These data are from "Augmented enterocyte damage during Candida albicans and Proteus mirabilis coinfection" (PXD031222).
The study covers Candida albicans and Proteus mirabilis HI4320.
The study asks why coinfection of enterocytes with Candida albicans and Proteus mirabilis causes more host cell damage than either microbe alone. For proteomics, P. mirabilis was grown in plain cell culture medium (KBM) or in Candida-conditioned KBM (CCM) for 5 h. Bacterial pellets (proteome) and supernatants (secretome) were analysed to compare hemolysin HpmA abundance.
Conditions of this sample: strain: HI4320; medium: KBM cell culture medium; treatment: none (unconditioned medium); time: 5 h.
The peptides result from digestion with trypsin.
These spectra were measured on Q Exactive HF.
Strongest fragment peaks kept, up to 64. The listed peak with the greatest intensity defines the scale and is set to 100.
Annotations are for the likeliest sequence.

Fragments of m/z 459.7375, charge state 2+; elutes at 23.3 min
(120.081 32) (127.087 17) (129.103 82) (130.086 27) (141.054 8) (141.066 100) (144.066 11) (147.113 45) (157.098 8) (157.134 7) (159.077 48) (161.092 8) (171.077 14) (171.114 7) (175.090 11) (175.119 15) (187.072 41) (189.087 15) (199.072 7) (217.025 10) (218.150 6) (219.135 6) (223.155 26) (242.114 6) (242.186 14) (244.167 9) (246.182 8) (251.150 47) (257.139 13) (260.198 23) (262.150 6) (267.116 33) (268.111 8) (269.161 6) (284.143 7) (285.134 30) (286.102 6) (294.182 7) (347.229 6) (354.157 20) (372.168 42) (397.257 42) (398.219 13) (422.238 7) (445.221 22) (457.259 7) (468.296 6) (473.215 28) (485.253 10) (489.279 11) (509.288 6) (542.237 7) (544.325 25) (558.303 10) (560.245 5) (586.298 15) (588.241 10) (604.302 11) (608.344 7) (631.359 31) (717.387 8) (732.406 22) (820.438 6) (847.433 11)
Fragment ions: [(120.081, "F immonium"), (129.103, "y1-H2O"), (130.086, "y1-NH3"), (147.113, "y1"), (159.077, "a2"), (187.072, "b2"), (242.186, "y2-H2O"), (260.198, "y2"), (354.157, "int. SFH-H2O"), (372.168, "int. SFH"), (397.257, "y3"), (398.219, "int. FHL"), (473.215, "int. TSFH"), (485.253, "int. SFHL"), (544.325, "y4"), (631.359, "y5"), (732.406, "y6"), (847.433, "y7")]
Best candidate: ADTSFHLK [99%]
Mods: none
Monoisotopic mass: 917.4607 Da
Bonds covered: 7 of 7
Protein's organism: Proteus mirabilis
Precursor neutral mass: 917.460 Da
Residues whose order the peaks leave open: none